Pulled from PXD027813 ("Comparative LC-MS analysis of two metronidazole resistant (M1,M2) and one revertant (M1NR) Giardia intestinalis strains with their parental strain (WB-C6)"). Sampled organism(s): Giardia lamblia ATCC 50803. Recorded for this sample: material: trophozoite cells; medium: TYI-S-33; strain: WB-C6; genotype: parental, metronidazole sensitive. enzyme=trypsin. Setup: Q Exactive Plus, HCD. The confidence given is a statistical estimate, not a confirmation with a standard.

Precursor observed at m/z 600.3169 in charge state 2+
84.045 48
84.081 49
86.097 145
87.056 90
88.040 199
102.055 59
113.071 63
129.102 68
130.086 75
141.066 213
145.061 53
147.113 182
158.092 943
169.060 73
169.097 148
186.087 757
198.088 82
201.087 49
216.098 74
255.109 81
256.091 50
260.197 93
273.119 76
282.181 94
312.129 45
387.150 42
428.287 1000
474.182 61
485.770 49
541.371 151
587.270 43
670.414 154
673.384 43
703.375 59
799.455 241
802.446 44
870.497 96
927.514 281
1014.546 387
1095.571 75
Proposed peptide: NASGAEEIPAIK
Est. probability: 99%
Mods: none
Elemental formula: C51H86N14O19
Precursor mass error: -0.1 ppm
Intensity explained: 87%
Bond coverage: 9 of 11
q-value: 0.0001
Protein match: Trophozoite antigen GTA-1 (GL50803_0017090, E2RU75)
Stretches of unproven order: N1-A2, P9-A10
Marked peaks:
y4: 428.29
a2: 158.09
b2: 186.09
y10: 1014.55
y9: 927.51
y7: 799.46
y1: 147.11
y6: 670.41
y5: 541.37
int. PA: 169.10
immonium L/I: 86.10
y8: 870.50
int. IPA: 282.18
y2: 260.20
a1: 87.06
int. ASG-H2O: 198.09
b3-H2O: 255.11
b3: 273.12
y1-NH3: 130.09
int. ASG: 216.10
b2-NH3: 169.06
y1-H2O: 129.10
immonium E: 102.06
int. SG: 145.06
b3-NH3: 256.09
immonium K-NH3: 84.08
int. AE: 201.09
immonium E-H2O: 84.05
b4-H2O: 312.13
int. GAEE: 387.15